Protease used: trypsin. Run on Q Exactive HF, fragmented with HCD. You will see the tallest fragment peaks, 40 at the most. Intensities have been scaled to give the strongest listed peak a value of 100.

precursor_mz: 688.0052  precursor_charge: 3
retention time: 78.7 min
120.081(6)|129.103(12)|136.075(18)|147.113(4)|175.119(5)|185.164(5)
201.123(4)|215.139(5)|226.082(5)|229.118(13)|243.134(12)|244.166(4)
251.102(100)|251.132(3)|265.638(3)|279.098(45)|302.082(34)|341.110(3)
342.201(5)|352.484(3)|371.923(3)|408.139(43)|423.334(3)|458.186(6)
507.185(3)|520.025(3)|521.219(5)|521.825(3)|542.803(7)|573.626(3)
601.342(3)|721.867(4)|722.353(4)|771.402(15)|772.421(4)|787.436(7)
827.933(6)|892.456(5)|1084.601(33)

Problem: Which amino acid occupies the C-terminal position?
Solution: K, lysine.

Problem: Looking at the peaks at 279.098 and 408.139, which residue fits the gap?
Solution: The separation is 129.041, consistent with glutamate (E) at residue mass 129.043.

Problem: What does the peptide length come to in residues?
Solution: 17 amino acid residues.

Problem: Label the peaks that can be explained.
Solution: y1-H2O at 129.103, imm(Y) at 136.075, y1 at 147.113, SL internal at 201.123, EL-CO internal at 215.139, VE internal at 229.118, EL internal at 243.134, a2 at 251.102, b2 at 279.098, ELV internal at 342.201, b3 at 408.139, VEND internal at 458.186, b4 at 521.219, y9++ at 542.803, y4 at 601.342, y12++ at 721.867, y13++ at 771.402, y6 at 787.436, y14++ at 827.933, y15++ at 892.456, y9 at 1084.601

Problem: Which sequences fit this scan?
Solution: DYELVENDPSLVSYYKK
Conf.: 99%